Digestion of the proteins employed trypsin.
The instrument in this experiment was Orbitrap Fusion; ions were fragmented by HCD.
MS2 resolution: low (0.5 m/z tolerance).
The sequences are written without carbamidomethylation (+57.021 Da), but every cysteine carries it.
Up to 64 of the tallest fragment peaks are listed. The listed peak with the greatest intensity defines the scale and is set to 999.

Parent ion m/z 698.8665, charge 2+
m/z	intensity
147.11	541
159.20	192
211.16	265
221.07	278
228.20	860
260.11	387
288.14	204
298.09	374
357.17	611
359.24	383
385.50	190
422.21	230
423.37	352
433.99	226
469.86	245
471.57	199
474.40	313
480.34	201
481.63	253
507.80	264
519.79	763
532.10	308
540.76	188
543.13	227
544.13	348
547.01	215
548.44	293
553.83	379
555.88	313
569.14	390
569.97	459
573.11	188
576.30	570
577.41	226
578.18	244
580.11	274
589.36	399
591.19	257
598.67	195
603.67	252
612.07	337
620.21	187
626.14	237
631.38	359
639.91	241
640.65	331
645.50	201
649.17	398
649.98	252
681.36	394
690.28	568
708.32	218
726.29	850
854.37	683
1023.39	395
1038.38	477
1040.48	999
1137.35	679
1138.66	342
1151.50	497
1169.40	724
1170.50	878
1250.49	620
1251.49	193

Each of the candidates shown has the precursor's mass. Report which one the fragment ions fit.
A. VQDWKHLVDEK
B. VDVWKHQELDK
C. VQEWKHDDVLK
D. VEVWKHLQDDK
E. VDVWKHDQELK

Answer: C, VQEWKHDDVLK. Tally of matched b and y ions: 7 for A, 5 for B, 19 for C, 4 for D and 8 for E.

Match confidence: very high
Labelled peaks:
* 147.11 = y1
* 159.20 = imm W
* 211.16 = b2-17
* 228.20 = b2
* 260.11 = y2
* 357.17 = b3
* 359.24 = y3
* 474.40 = y4
* 519.79 = b8^2+
* 543.13 = b4
* 589.36 = y5
* 649.17 = y10^2+
* 708.32 = y6-18
* 726.29 = y6
* 854.37 = y7
* 1038.38 = b8
* 1040.48 = y8
* 1137.35 = b9
* 1169.40 = y9
* 1250.49 = b10
* 1251.49 = b10 isotope